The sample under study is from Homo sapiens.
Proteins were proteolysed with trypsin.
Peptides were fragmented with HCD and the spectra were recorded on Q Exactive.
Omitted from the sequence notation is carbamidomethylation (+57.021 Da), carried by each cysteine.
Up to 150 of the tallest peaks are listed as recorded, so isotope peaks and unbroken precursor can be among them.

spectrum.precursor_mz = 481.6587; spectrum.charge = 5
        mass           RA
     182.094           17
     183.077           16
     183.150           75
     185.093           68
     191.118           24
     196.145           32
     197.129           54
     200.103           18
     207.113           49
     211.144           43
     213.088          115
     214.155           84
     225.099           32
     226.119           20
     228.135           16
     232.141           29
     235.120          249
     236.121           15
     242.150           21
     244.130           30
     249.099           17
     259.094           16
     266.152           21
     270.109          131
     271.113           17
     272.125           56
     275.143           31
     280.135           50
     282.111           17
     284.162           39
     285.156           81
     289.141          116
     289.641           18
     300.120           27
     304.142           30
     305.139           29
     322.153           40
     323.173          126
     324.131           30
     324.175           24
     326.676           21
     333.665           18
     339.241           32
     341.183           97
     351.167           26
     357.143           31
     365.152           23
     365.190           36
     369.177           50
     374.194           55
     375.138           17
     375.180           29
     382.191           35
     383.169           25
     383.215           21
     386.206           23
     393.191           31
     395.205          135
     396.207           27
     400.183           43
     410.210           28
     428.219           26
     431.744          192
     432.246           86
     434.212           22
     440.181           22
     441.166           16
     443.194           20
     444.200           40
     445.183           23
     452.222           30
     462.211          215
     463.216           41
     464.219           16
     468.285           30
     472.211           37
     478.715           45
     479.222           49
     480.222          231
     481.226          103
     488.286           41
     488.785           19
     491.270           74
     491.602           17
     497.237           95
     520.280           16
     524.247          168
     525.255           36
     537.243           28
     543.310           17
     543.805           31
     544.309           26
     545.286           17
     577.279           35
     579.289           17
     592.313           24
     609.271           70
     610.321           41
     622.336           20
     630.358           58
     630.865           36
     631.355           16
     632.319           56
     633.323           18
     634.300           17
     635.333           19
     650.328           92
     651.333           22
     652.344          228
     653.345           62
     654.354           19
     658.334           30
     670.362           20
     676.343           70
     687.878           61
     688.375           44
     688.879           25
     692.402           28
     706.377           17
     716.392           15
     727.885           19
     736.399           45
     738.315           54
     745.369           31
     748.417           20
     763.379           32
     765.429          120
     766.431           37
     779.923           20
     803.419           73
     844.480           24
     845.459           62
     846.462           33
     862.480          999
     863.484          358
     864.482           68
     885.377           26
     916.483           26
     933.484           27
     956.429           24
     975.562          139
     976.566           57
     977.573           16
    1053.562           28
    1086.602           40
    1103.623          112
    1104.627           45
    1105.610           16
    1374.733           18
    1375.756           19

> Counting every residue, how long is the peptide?
23 residues.

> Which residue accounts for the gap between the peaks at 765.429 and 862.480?
The step is 97.051; proline (P) has residue mass 97.053 and matches it.

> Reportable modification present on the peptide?
No reportable modification.

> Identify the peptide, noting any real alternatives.
1. GIPHSASPVSPDGVQIPLKEYGR	99%

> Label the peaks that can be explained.
internal-IP-28 (183.150) | internal-SP (185.093) | internal-PV (197.129) | internal-IP (211.144) | internal-PD (213.088) | internal-QI-28 (214.155) | internal-HS (225.099) | internal-VQ (228.135) | y2 (232.141) | internal-PH (235.120) | internal-PH isotope (236.121) | internal-QI (242.150) | internal-SPV-18 (266.152) | internal-PDG (270.109) | internal-PDG isotope (271.113) | internal-DGV (272.125) | internal-SPD-18 (282.111) | internal-SPV (284.162) | internal-GVQ (285.156) | internal-SPD (300.120) | internal-PHS-18 (304.142) | internal-PHS (322.153) | y5^2 (326.676) | internal-PLK (339.241) | internal-SPDG (357.143) | b8-18^2 (365.190) | internal-PDGV (369.177) | b8^2 (374.194) | internal-HSAS (383.169) | y6^2 (383.215) | internal-PHSA (393.191) | y3 (395.205) | y3 isotope (396.207) | internal-DGVQ (400.183) | y7^2 (431.744) | y7^2 isotope (432.246) | internal-PLKE (468.285) | internal-PHSAS (480.222) | internal-PHSAS isotope (481.226) | y8^2 (488.286) | y8^2 isotope (488.785) | y13^3 (491.270) | y13^3 isotope (491.602) | internal-PDGVQ (497.237) | y14^3 (520.280) | y4 (524.247) | y4 isotope (525.255) | y9-18^2 (543.310) | y9-17^2 (543.805) | y9-17^2 isotope (544.309) | b6-18 (545.286) | internal-PHSASP (577.279) | internal-PDGVQI (610.321) | a7 (622.336) | y11^2 (630.358) | y11^2 isotope (630.865) | b7-18 (632.319) | b7-18 isotope (633.323) | b7 (650.328) | b7 isotope (651.333) | y5 (652.344) | y5 isotope (653.345) | y5 2nd isotope (654.354) | y12^2 (687.878) | y12^2 isotope (688.375) | y12^2 2nd isotope (688.879) | y13-17^2 (727.885) | y13^2 (736.399) | y6 (765.429) | y6 isotope (766.431) | y14^2 (779.923) | y7-17 (845.459) | y7-17 isotope (846.462) | y7 (862.480) | y7 isotope (863.484) | y7 2nd isotope (864.482) | b10 (933.484) | y8 (975.562) | y8 isotope (976.566) | y8 2nd isotope (977.573) | y9-17 (1086.602) | y9 (1103.623) | y9 isotope (1104.627) | y12 (1374.733)

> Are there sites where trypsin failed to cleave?
The enzyme failed to cut after K19, giving a count of 1.

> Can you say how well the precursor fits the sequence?
With a calculated m/z of 481.6582, the error comes to +1.0 ppm.

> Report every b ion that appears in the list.
b7, b8 and b10.

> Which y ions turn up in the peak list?
y2, y3, y4, y5, y6, y7, y8, y9, y11, y12, y13 and y14.